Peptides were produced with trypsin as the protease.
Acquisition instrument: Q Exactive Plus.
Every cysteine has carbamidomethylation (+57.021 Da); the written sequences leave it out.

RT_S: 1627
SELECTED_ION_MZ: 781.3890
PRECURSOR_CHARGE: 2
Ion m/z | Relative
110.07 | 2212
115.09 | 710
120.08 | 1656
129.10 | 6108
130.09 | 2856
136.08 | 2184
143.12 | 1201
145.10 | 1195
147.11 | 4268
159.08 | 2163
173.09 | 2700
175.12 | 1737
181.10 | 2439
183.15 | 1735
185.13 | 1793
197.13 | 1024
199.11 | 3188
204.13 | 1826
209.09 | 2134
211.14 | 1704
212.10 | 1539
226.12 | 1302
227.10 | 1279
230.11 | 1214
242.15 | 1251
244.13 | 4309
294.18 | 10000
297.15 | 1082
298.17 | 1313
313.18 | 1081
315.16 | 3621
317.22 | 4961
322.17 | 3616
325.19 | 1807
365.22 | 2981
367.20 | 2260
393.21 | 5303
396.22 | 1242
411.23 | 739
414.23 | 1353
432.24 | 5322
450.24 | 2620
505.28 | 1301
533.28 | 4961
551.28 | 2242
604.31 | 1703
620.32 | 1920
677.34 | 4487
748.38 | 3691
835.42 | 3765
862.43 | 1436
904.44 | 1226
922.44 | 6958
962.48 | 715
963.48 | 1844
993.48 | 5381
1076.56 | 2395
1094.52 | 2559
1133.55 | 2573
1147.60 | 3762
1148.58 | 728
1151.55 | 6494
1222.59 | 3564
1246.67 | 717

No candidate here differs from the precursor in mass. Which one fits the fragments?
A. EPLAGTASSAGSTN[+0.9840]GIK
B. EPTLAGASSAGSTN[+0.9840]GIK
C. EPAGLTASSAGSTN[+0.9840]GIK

Candidate A: EPLAGTASSAGSTN[+0.9840]GIK.

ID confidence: 0.98
Peak annotations:
y1-H2O: 129.10
y1-NH3: 130.09
int(TA-CO): 145.10
y1: 147.11
int(GT): 159.08
int(TA): 173.09
int(PL-CO): 183.15
int(LA): 185.13
a2: 199.11
b2-H2O: 209.09
int(PL): 211.14
int(AGT-H2O): 212.10
b2: 227.10
int(AGT): 230.11
int(LAG): 242.15
y3: 317.22
b3-H2O: 322.17
b4-H2O: 393.21
b4: 411.23
y4-H2O: 414.23
y4: 432.24
b5-H2O: 450.24
b6-H2O: 551.28
y6: 620.32
y7: 677.34
y8: 748.38
y9: 835.42
y10-H2O: 904.44
y10: 922.44
y11: 993.48
y12: 1094.52
y13-H2O: 1133.55
y13: 1151.55
y14: 1222.59